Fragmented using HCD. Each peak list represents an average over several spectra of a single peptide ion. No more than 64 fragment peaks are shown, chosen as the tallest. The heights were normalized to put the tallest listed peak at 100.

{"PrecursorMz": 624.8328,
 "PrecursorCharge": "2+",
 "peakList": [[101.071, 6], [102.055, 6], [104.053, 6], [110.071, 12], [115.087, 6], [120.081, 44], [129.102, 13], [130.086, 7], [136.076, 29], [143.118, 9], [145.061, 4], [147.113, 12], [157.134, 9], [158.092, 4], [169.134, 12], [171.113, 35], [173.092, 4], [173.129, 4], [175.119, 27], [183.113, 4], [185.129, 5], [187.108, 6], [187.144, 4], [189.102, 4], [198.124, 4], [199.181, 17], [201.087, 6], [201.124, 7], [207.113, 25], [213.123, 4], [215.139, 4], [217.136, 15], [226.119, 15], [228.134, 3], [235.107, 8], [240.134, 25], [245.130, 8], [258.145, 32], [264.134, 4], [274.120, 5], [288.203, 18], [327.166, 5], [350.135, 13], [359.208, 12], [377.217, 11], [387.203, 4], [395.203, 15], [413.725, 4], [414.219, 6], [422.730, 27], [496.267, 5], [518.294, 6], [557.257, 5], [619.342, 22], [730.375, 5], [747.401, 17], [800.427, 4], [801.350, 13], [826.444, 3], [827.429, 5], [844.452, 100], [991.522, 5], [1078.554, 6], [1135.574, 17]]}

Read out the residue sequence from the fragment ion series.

In neutral form, the 2+ precursor at m/z 624.8328 has a mass of 1247.651 Da.

y ladder, read from the C-terminal end, beginning with water plus a proton (19.018):
y1 175.119: +156.101 = R
y2 288.203: +113.084 = L/I
y4 518.294: +230.091 = a gap, perhaps E + T, or M + V
y5 619.342: +101.048 = T
y6 747.401: +128.059 = Q
y7 844.452: +97.051 = P
y8 991.522: +147.070 = F
y9 1078.554: +87.032 = S
y10 1135.574: +57.020 = G
From the last y ion to the intact peptide (MH+): 113.08 = L/I

From a start of one proton (1.007), the b ions read from the N-terminal end:
b2 171.113: +170.106 = a gap, perhaps A + V, or G + L/I
b3 258.145: +87.032 = S

Partial sequence: LGSFPQT<230.091>LR. L = Leu or Ile.

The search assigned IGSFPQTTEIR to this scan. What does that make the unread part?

230.091 Da is TE, whose residues add up to 230.090.
Total: 1247.651 Da calculated, 1247.651 Da from the precursor.

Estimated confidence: 0.99
Ions assigned: 175.119 = y(1), 288.203 = y(2), 518.294 = y(4), 619.342 = y(5), 747.401 = y(6), 844.452 = y(7), 422.730 = y(7)^2, 991.522 = y(8), 496.267 = y(8)^2, 1078.554 = y(9), 1135.574 = y(10), 171.113 = b(2), 258.145 = b(3), 158.092 = y(1)-NH3, 730.375 = y(6)-NH3, 826.444 = y(7)-H2O, 827.429 = y(7)-NH3, 413.725 = y(7)-H2O^2, 414.219 = y(7)-NH3^2, 240.134 = b(3)-H2O, 387.203 = b(4)-H2O, 143.118 = a(2), 145.061 = internal-GS, 198.124 = internal-PQ-CO, 207.113 = internal-SF-CO, 217.136 = internal-FP-CO, 226.119 = internal-PQ, 235.107 = internal-SF, 245.130 = internal-FP, 327.166 = internal-PQT, 557.257 = internal-PQTTE, 101.071 = Q immonium, 102.055 = E immonium, 120.081 = F immonium